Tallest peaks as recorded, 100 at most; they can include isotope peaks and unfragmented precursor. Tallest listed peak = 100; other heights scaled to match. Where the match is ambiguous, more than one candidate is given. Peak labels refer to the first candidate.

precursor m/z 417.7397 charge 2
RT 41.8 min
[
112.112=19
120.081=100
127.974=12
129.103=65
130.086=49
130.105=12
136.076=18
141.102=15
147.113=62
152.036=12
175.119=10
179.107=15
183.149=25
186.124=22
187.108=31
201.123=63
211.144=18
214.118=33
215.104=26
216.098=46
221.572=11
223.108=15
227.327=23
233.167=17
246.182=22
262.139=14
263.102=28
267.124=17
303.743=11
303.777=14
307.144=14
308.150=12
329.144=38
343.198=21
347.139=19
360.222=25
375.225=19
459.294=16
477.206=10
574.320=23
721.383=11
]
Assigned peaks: 147.113 (y1+), 246.182 (y2+), 360.222 (y3+), 459.294 (y4+), 574.320 (y5+), 721.383 (y6+), 129.103 (y1-H2O+), 130.086 (y1-NH3+), 343.198 (y3-NH3+), 233.167 (a2+), 329.144 (int DVN), 120.081 (F immonium), 130.105 (y1-H2O+ isotope)
ID: IFDVNVK (confidence 99%)
PTMs: none | Calculated mass: 833.4647 Da | Explained intensity: 45% | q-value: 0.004 | Precursor neutral mass: 833.465 Da

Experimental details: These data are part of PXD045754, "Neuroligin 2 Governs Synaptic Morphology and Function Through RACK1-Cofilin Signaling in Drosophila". Sampled organism(s): Drosophila melanogaster. The study asks how Drosophila Neuroligin 2 (DNlg2) controls F-actin assembly at the neuromuscular junction. Mass spectrometry was used to find DNlg2-interacting proteins. One experiment used GFP-Trap pull-down of EGFP-tagged DNlg2 against a GFP-only control. The other used GST pull-downs of the extracellular and intracellular DNlg2 fragments incubated with adult fly head lysate. Digestion: trypsin. Instrument used: Q Exactive. Fragmentation used: HCD.